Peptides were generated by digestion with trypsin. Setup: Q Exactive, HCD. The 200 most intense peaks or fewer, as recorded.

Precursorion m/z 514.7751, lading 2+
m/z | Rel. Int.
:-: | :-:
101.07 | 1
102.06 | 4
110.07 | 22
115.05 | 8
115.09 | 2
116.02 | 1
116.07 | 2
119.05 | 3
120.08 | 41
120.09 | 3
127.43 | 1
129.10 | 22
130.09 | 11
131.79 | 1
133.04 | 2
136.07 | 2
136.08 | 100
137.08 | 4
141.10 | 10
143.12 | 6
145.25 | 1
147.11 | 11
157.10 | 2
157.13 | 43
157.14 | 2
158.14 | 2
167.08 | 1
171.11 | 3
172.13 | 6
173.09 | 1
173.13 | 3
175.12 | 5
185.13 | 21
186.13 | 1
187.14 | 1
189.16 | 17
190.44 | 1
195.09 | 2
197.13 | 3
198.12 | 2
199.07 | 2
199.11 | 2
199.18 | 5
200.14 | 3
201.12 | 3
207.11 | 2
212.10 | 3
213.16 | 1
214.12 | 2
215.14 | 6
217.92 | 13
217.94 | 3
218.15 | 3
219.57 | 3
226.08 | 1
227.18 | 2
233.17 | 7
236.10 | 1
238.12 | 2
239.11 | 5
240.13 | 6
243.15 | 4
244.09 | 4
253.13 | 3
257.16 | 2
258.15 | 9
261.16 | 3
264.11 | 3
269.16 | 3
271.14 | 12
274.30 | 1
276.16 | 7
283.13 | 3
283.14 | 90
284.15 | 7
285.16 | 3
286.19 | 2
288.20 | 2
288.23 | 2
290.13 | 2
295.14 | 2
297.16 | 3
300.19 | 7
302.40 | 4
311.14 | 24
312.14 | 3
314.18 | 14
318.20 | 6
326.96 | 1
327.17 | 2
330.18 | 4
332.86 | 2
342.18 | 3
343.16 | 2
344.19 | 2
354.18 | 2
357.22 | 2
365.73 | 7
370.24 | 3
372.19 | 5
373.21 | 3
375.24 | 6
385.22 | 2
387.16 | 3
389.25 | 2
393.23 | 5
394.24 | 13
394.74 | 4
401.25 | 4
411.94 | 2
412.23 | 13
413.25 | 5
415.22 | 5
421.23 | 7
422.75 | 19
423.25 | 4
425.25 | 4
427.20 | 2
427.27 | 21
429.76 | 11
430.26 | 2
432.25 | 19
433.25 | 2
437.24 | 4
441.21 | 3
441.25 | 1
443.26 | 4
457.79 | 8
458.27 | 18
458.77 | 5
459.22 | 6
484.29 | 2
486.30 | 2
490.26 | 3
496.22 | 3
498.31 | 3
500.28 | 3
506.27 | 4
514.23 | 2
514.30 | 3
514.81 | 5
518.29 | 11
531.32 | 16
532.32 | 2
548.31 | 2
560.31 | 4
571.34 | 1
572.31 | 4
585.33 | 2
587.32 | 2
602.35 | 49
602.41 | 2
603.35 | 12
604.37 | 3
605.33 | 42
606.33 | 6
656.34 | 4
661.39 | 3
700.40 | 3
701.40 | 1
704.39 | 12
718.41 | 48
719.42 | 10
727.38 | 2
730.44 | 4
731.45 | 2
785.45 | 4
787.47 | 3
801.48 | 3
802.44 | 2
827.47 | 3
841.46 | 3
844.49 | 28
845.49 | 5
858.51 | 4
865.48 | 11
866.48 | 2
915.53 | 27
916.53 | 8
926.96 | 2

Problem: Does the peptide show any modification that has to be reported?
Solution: Affirmative: a diglycine remnant of ubiquitin on K5.

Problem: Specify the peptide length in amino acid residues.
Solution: Its length is 7 residues.

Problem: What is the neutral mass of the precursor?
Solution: Using (m/z − 1.00728) × 2, the mass is 1027.536 Da.

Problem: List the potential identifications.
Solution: YFISK(+114.04)EK, 90% / YFLSK(+114.04)EK, 5%
Leucine and isoleucine cannot be told apart here.

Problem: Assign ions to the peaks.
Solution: 147.11: y1, 276.16: y2, 518.29: y3, 605.33: y4, 718.41: y5, 865.48: y6, 311.14: b2, 129.10: y1-H2O, 130.09: y1-NH3, 258.15: y2-H2O, 500.28: y3-H2O, 587.32: y4-H2O, 700.40: y5-H2O, 283.14: a2, 506.27: precursor-NH3++, 425.25: int(ISK(+114.04)-H2O), 441.21: int(SK(+114.04)E-H2O), 443.26: int(ISK(+114.04)), 459.22: int(SK(+114.04)E), 572.31: int(ISK(+114.04)E), 102.06: imm. E, 120.08: imm. F, 136.08: imm. Y, 137.08: imm. Y isotope, 284.15: a2 isotope, 312.14: b2 isotope, 606.33: y4 isotope, 701.40: y5-H2O isotope, 719.42: y5 isotope, 866.48: y6 isotope